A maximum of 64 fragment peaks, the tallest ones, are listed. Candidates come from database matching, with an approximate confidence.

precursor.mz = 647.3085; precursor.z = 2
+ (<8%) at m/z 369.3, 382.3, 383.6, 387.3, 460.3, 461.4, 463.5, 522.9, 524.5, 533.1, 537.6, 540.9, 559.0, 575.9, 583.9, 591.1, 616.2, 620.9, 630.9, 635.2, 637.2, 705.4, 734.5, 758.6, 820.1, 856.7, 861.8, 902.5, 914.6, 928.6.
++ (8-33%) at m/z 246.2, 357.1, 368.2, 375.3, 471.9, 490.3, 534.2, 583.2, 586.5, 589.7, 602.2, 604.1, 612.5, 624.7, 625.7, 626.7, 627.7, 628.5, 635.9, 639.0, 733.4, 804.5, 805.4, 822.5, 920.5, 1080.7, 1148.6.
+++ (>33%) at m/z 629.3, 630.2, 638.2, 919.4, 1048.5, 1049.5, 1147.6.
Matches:
1. [+57.0215]-REENFADEVK [0.75]
Observed mass: 1292.602 Da
Fragment matches: b8 1048.5, b7 919.4, precursor-H2O²⁺ 638.2, b9 1147.6, b8 M+1 1049.5, b6 804.5, b9 M+1 1148.6, b7 M+1 920.5, b5 733.4, y2 246.2, b4 586.5, y7 822.5, y9 1080.7, y4 490.3, y3 375.3, b7-NH3 902.5, b5 M+1 734.5, y9²⁺ 540.9

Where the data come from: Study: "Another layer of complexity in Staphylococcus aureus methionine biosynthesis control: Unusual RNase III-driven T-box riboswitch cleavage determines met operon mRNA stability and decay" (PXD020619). Organism: Staphylococcus aureus subsp. aureus str. Newman. The sample: strain: Newman; material: cells; medium: chemically defined medium without methionine; treatment: methionine addition after methionine deprivation; dose: 10 mM methionine; time: 60 min after methionine addition; method: Orbitrap Elite, label-free. Proteins were proteolysed with trypsin. Fragmentation technique: CID. Fragment m/z values are accurate only to about 0.5.